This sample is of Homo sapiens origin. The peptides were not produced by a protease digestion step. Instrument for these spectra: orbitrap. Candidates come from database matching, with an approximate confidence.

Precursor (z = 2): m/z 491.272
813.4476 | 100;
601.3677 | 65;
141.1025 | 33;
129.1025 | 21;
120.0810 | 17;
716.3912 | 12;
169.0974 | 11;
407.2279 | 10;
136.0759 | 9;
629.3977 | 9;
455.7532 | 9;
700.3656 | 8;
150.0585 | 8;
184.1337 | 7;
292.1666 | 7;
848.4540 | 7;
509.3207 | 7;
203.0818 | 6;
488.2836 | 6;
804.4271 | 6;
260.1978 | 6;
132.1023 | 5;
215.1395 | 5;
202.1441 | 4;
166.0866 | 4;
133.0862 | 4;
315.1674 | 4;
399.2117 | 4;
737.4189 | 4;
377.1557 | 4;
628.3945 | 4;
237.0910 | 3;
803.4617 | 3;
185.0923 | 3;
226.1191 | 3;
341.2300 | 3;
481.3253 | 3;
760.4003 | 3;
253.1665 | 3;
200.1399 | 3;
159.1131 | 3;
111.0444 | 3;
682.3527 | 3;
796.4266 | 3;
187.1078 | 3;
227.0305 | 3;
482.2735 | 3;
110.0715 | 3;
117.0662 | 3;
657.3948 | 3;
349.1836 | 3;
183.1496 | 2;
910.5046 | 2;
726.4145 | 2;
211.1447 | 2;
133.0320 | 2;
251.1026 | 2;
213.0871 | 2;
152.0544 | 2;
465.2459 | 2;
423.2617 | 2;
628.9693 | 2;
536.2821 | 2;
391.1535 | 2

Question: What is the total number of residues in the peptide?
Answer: Its length is 9 residues.

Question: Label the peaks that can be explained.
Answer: [(132.1023, "y1"), (488.2836, "y4"), (601.3677, "y5"), (716.3912, "y6"), (813.4476, "y7"), (407.2279, "y7(2+)"), (910.5046, "y8"), (455.7532, "y8(2+)"), (169.0974, "b2"), (796.4266, "y7-NH3"), (141.1025, "a2"), (185.0923, "int(PD-CO)"), (213.0871, "int(PD)"), (341.2300, "int(LRA)"), (482.2735, "int(PDLR)"), (682.3527, "int(PDLRAE)")]

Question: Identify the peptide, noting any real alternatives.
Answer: APPDLRAEL, probability 99%